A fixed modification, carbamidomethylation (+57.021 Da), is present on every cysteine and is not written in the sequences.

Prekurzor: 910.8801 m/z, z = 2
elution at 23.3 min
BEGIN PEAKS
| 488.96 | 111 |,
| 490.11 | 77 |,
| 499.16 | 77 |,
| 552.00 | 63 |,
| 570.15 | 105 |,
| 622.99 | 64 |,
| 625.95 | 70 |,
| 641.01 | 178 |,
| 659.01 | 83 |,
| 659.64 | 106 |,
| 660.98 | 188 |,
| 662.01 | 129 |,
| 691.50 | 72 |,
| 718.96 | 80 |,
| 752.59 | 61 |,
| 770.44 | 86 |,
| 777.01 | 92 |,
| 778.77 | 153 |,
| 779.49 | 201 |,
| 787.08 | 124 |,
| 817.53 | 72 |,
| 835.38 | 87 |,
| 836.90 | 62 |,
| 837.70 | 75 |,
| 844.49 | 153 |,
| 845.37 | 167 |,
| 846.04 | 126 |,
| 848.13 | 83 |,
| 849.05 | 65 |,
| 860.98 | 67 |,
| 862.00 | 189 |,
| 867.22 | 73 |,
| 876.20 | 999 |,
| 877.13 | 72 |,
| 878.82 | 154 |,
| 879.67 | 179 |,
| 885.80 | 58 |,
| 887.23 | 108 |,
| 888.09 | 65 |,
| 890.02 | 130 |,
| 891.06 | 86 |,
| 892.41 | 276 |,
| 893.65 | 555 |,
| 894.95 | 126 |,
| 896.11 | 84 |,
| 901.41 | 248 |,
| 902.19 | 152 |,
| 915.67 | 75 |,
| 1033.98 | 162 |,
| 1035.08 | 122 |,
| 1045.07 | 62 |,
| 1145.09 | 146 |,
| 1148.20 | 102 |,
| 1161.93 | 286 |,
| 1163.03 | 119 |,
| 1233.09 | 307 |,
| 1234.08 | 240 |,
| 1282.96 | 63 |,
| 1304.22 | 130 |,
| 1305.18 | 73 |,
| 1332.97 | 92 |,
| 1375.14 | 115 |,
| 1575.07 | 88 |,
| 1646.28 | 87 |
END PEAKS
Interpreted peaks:
488.96  y4
660.98  y6 +GD
1033.98  y9 +EED
1233.09  y11 +AQ
1304.22  y12 +A
1375.14  y13 +A
752.59  y14(2+) +E
867.22  y17(2+) +GTA
659.01  b8
787.08  b9 +Q
1045.07  b11 +EE
1646.28  b17
1145.09  y10-NH3
499.16  b6-H2O
570.15  b7-H2O
641.01  b8-H2O
1035.08  y9 isotope
1234.08  y11 isotope
1305.18  y12 isotope
Candidate: SGTAEAAAQEEDGDENAR [0.99]
PTMs: none | Formula: C69H109N23O35 | Calculated mass: 1819.7456 Da | Precursor error: +0.0 ppm | Intensity explained: 27% | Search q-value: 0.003

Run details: Protease: trypsin. Peptide fragmentation: CID. The fragment scans are low resolution (about ±0.5 m/z).